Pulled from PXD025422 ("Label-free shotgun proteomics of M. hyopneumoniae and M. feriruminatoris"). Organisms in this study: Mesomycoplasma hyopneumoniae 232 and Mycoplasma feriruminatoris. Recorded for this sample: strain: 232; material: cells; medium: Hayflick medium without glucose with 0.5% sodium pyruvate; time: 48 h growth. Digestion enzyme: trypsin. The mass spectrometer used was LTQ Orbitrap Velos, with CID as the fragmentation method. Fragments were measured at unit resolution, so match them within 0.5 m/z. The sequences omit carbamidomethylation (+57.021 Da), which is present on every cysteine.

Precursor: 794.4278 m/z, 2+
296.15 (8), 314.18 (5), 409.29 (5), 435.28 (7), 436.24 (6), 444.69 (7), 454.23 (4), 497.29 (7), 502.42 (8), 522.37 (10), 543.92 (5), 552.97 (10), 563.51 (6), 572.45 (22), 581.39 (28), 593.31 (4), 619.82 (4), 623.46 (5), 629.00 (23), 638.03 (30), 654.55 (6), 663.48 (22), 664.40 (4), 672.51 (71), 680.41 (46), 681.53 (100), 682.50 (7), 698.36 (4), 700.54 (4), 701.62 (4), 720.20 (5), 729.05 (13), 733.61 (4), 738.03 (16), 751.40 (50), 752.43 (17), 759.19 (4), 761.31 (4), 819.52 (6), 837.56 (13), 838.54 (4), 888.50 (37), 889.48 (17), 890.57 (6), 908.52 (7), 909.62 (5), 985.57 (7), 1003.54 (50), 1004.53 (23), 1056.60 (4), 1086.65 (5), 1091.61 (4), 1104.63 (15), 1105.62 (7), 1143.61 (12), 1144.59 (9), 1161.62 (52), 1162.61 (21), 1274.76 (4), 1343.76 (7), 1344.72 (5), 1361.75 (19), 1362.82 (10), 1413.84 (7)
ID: IISIGTN(+0.98)HAGTSFLR (confidence 99%)
Formula: C70H114N20O22; Calculated monoisotopic mass: 1586.8417 Da; Explained intensity: 89%; Bond coverage: 13 of 14; Source protein: NADH oxidase (NOxase) (nox, Q601A3); Location: 3-17; Precursor neutral mass: 1586.841 Da
Peak annotations:
296.15 8 b_3-H2O
314.18 5 b_3
409.29 5 b_4-H2O
435.28 7 y_3
436.24 6 ?
444.69 7 y_8++
454.23 4 ?
497.29 7 ?
502.42 8 y_9++
522.37 10 y_4
543.92 5 ?
552.97 10 y_10++
563.51 6 ?
572.45 22 y_11-H2O++
581.39 28 y_11++
593.31 4 ?
619.82 4 ?
623.46 5 y_5
629.00 23 y_12-H2O++
638.03 30 y_12++
654.55 6 ?
663.48 22 y_6-NH3
664.40 4 y_6-NH3 iso1
672.51 71 y_13-H2O++ or a_7
680.41 46 y_6
681.53 100 y_13++
682.50 7 ?
698.36 4 ?
700.54 4 b_7
701.62 4 ?
720.20 5 ?
729.05 13 y_14-H2O++
733.61 4 ?
738.03 16 y_14++
751.40 50 y_7
752.43 17 y_7 iso1
759.19 4 ?
761.31 4 ?
819.52 6 b_8-H2O
837.56 13 b_8
838.54 4 b_8 iso1
888.50 37 y_8
889.48 17 y_8 iso1
890.57 6 ?
908.52 7 b_9
909.62 5 b_9 iso1
985.57 7 y_9-H2O
1003.54 50 y_9
1004.53 23 y_9 iso1
1056.60 4 ?
1086.65 5 y_10-H2O
1091.61 4 ?
1104.63 15 y_10
1105.62 7 y_10 iso1
1143.61 12 y_11-H2O
1144.59 9 ?
1161.62 52 y_11
1162.61 21 y_11 iso1
1274.76 4 y_12
1343.76 7 y_13-H2O
1344.72 5 ?
1361.75 19 y_13
1362.82 10 y_13 iso1
1413.84 7 b_14